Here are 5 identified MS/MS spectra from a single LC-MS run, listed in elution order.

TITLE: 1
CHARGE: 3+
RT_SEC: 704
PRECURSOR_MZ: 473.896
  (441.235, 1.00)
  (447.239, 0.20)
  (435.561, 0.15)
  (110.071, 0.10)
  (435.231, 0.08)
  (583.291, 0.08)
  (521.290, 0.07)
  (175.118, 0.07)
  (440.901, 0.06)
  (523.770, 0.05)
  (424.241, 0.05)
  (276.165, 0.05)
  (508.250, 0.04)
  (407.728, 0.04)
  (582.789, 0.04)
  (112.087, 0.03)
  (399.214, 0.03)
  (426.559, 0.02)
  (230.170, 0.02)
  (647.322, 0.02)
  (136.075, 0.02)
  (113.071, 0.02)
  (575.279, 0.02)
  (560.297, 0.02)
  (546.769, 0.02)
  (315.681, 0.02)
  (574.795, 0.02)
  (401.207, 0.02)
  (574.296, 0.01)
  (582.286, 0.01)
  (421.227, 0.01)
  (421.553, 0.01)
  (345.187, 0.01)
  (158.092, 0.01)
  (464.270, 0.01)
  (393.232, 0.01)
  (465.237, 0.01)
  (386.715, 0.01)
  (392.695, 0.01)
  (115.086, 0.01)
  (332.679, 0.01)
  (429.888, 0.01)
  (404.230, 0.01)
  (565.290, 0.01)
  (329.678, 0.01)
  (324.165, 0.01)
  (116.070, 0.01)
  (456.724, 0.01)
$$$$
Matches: {"[+229.1629]-YAGHRYS[+79.9663]TR": 0.99}
Modified residues: a TMT 6/10/11-plex tag on the N-terminus and phosphorylation on S7 | Formula: C56[13C]4H92N18[15N]O19P | Theoretical neutral mass: 1418.6659 Da | From protein: Claudin-12 isoform X1 (cldn12, A0AC58HHR9) | Protein positions: 318-326
Assignments: [(441.235, "parent-H3PO4+++"), (110.071, "H immonium"), (521.290, "b3+"), (175.118, "y1+"), (523.770, "b7-H3PO4++"), (276.165, "y2+"), (508.250, "y4-H3PO4+"), (407.728, "b5++"), (112.087, "R-NH3 immonium"), (399.214, "b5-NH3++"), (230.170, "intact tag"), (136.075, "Y immonium"), (574.795, "b8-H3PO4++ M+1"), (401.207, "y6-H3PO4++"), (574.296, "b8-H3PO4++"), (345.187, "y3-H3PO4+"), (158.092, "y1-NH3+"), (464.270, "b2+"), (393.232, "b1+"), (465.237, "y8-H3PO4++"), (332.679, "y5-H3PO4++"), (329.678, "b4++")]

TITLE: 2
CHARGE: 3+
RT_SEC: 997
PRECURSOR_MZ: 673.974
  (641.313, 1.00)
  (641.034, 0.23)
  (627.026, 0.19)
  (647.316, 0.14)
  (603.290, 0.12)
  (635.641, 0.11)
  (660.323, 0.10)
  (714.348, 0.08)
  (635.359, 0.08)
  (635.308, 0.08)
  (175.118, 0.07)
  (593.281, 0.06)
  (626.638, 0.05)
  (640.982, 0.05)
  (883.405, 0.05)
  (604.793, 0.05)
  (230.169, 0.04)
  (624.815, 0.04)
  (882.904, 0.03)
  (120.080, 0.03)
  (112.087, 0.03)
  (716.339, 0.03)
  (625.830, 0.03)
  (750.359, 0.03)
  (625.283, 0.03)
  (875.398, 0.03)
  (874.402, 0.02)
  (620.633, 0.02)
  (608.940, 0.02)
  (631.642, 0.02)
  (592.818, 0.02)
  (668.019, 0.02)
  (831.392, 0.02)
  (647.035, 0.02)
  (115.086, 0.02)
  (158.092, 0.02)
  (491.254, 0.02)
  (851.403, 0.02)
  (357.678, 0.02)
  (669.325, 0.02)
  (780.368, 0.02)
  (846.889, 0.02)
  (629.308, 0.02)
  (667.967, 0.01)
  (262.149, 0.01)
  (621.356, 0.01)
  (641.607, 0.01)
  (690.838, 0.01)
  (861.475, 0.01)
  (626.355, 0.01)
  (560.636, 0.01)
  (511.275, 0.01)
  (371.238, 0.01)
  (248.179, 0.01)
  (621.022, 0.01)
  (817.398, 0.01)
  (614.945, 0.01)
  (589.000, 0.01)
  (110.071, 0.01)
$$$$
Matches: {"[+229.1629]-SGNDFTNSRPGS[+79.9663]QTSR": 0.95}
Modified residues: a TMT 6/10/11-plex tag on the N-terminus and phosphorylation on S12 | Formula: C75[13C]4H128N26[15N]O33P | Theoretical neutral mass: 2018.9010 Da | From protein: Si:ch211-191a24.3 isoform X1 (tns3.2, A0AB32TFI3) | Protein positions: 692-707
Assignments: [(641.313, "parent-H3PO4+++"), (603.290, "b4+"), (660.323, "y12-H3PO4++"), (714.348, "y7-H3PO4+"), (175.118, "y1+"), (604.793, "b9++"), (230.169, "intact tag"), (120.080, "F immonium"), (112.087, "R-NH3 immonium"), (716.339, "b12-H3PO4++"), (750.359, "b5+"), (874.402, "b15-H3PO4++"), (158.092, "y1-NH3+"), (491.254, "y4+"), (851.403, "b6+"), (357.678, "y7-H3PO4++"), (780.368, "b13-H3PO4++"), (667.967, "parent-H2O+++"), (262.149, "y2+")]

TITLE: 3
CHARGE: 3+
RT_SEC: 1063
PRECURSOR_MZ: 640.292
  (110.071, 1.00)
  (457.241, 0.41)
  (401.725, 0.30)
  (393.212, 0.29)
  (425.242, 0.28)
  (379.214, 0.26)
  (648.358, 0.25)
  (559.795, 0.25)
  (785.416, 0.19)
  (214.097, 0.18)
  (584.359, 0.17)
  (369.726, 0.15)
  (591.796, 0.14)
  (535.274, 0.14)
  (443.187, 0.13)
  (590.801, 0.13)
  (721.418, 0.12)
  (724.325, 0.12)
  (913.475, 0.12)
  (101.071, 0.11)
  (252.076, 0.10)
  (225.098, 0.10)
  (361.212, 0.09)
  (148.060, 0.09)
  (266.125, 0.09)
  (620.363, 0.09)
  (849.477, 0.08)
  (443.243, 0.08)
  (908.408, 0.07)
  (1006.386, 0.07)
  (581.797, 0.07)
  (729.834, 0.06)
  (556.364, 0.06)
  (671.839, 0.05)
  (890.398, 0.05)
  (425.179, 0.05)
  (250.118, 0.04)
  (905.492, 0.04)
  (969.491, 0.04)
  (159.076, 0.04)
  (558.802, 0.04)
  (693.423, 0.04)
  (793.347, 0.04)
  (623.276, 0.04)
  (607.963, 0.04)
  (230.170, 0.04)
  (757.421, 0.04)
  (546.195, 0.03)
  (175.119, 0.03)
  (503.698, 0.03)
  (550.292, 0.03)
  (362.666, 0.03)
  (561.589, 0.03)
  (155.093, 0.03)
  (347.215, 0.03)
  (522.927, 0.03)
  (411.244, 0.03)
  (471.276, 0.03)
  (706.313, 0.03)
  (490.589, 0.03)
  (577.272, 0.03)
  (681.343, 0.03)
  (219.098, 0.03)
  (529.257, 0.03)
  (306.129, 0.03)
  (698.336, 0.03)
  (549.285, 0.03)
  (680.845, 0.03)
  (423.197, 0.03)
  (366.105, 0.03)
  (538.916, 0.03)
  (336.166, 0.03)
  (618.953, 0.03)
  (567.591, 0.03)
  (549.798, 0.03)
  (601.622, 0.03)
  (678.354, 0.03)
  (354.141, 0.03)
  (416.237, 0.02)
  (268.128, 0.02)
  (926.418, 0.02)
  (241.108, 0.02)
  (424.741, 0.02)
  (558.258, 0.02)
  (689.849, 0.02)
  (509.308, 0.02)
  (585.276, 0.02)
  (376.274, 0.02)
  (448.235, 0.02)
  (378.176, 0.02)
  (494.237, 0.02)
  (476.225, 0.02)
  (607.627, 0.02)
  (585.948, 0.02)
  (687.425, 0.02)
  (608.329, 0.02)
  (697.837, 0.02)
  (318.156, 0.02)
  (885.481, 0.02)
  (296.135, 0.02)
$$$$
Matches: {"[+229.1629]-TM[+15.9949]GLHQPST[+79.9663]PTHSAE": 0.95}
Modified residues: a TMT 6/10/11-plex tag on the N-terminus, oxidation on M2 and phosphorylation on T9 | Formula: C74[13C]4H125N21[15N]O30PS | Theoretical neutral mass: 1917.8495 Da | From protein: Dual specificity mitogen-activated protein kinase kinase 2 (map2k2a, Q1LY62) | Protein positions: 383-397
Assignments: [(110.071, "H immonium"), (457.241, "b6++"), (393.212, "b5++"), (648.358, "b4+"), (785.416, "b5+"), (584.359, "b4-CH4SO+"), (535.274, "b3+"), (443.187, "y4+"), (590.801, "b9-H3PO4++"), (721.418, "b5-CH4SO+"), (724.325, "y7-H3PO4+"), (913.475, "b6+"), (101.071, "Q immonium"), (225.098, "int. HS"), (148.060, "y1+"), (266.125, "int. HQ"), (620.363, "a4+"), (849.477, "b6-CH4SO+"), (908.408, "y9-H3PO4+"), (1006.386, "y9+"), (729.834, "b11-H2O++"), (425.179, "y4-H2O+"), (159.076, "int. SA"), (623.276, "y6-H2O+"), (607.963, "parent-H3PO4+++ M+1"), (230.170, "intact tag"), (757.421, "a5+"), (503.698, "y9++"), (362.666, "y7-H3PO4++"), (471.276, "b3-CH4SO+"), (219.098, "y2+"), (306.129, "y3+"), (549.285, "b8++"), (423.197, "int. PTHS"), (366.105, "int. PST[+79.9663]"), (336.166, "int. PTH"), (618.953, "parent-CH4SO+++"), (689.849, "b11-H3PO4++"), (448.235, "b6-H2O++"), (494.237, "int. PTHSA"), (607.627, "parent-H3PO4+++"), (318.156, "int. PTH-H2O"), (885.481, "a6+"), (296.135, "int. HSA")]

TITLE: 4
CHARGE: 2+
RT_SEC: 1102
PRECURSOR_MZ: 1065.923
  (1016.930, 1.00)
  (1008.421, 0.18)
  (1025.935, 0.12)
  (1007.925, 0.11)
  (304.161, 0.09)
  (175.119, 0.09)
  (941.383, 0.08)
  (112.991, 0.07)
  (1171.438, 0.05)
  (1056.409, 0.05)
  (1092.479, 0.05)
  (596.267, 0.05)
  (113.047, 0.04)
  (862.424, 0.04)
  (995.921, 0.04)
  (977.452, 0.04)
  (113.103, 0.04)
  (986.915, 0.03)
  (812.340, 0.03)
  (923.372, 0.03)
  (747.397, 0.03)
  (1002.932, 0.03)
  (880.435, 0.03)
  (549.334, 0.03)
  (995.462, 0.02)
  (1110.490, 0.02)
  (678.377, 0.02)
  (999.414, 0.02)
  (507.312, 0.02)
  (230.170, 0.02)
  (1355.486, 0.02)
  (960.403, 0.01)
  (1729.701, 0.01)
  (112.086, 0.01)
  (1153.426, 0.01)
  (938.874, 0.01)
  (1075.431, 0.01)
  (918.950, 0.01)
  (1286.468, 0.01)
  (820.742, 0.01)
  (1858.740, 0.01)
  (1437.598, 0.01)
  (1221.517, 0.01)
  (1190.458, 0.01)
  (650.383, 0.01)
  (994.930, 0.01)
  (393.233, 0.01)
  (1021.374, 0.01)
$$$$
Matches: {"[+229.1629]-YRES[+79.9663]DDDESEYEER": 0.99}
Modified residues: a TMT 6/10/11-plex tag on the N-terminus and phosphorylation on S4 | Formula: C81[13C]4H125N21[15N]O40P | Theoretical neutral mass: 2129.8266 Da | From protein: RNA demethylase ALKBH5 (alkbh5, Q08BA6) | Protein positions: 32-45
Assignments: [(1016.930, "parent-H3PO4++"), (304.161, "y2+"), (175.119, "y1+"), (941.383, "y7+"), (1171.438, "y9+"), (1056.409, "y8+"), (1092.479, "b7-H3PO4+"), (596.267, "y4+"), (862.424, "b5-H3PO4+"), (977.452, "b6-H3PO4+"), (812.340, "y6+"), (923.372, "y7-H2O+"), (747.397, "b4-H3PO4+"), (549.334, "b2+"), (678.377, "b3+"), (230.170, "intact tag"), (1355.486, "y11-H3PO4+"), (960.403, "b5+"), (1729.701, "b12-H3PO4+"), (112.086, "R-NH3 immonium"), (1153.426, "y9-H2O+"), (1075.431, "b6+"), (1286.468, "y10+"), (1858.740, "b13-H3PO4+"), (1437.598, "b10-H3PO4+"), (1221.517, "b8-H3PO4+"), (1190.458, "b7+"), (650.383, "a3+"), (393.233, "b1+")]

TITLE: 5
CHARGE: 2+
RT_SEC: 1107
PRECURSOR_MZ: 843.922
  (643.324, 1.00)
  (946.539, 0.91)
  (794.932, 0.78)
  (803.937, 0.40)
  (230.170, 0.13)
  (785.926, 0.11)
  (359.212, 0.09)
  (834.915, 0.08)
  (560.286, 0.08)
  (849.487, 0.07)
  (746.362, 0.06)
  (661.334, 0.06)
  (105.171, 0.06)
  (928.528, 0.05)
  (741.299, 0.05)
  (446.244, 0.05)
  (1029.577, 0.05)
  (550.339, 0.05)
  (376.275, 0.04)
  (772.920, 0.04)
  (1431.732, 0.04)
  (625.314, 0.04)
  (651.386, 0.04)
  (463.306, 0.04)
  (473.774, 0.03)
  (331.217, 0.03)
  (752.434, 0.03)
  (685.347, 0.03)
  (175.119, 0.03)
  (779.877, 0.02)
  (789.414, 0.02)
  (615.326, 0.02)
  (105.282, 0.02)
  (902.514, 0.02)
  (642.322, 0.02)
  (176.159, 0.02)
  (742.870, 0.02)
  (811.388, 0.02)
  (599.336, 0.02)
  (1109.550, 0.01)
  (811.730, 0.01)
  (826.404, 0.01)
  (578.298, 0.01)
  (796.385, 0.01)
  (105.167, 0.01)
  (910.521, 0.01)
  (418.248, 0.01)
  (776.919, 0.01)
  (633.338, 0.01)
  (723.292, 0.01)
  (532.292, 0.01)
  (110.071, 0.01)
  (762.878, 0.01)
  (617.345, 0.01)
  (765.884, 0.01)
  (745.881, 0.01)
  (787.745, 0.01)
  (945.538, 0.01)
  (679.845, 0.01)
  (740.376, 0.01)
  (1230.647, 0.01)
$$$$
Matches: {"[+229.1629]-ESNT[+79.9663]PPTTSSK[+229.1629]": 0.99}
Modified residues: a TMT 6/10/11-plex tag on the N-terminus, phosphorylation on T4 and a TMT 6/10/11-plex tag on K11 | Formula: C62[13C]8H118N15[15N]2O28P | Theoretical neutral mass: 1685.8279 Da | From protein: Si:dkey-29p10.4 (si:dkey-29p10.4, A3KQE0) | Protein positions: 206-216
Assignments: [(643.324, "b4-H3PO4+"), (946.539, "y7+"), (794.932, "parent-H3PO4++"), (230.170, "intact tag"), (359.212, "b1+"), (834.915, "parent-H2O++"), (560.286, "b3+"), (849.487, "y6+"), (928.528, "y7-H2O+"), (741.299, "b4+"), (446.244, "b2+"), (1029.577, "y8-H3PO4+"), (550.339, "y3+"), (376.275, "y1+"), (651.386, "y4+"), (463.306, "y2+"), (473.774, "y7++"), (331.217, "a1+"), (752.434, "y5+"), (1109.550, "y8-H2O+"), (418.248, "a2+"), (723.292, "b4-H2O+"), (532.292, "a3+"), (740.376, "b5-H3PO4+"), (1230.647, "y10-H3PO4+")]

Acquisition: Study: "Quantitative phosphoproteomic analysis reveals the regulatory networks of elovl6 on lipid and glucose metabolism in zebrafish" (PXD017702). Sampled organism(s): Danio rerio. The study asks how loss of the fatty acid elongase elovl6 rewires lipid and glucose metabolism in zebrafish liver. Livers of wild-type and elovl6 knockout fish (three fish pooled per sample, three samples per genotype) were analysed by transcriptomics, TMT proteomics and TMT phosphoproteomics. These runs are high-pH fractions of one TMT-labelled, phosphopeptide-enriched pool holding both genotypes. Conditions of this sample: material: liver; extract: IMAC phosphopeptide enrichment; tmt mix: wild type and elovl6 knockout livers. The peptides come from proteins digested with trypsin. Tandem mass spectra were obtained on Q Exactive Plus by means of HCD fragmentation.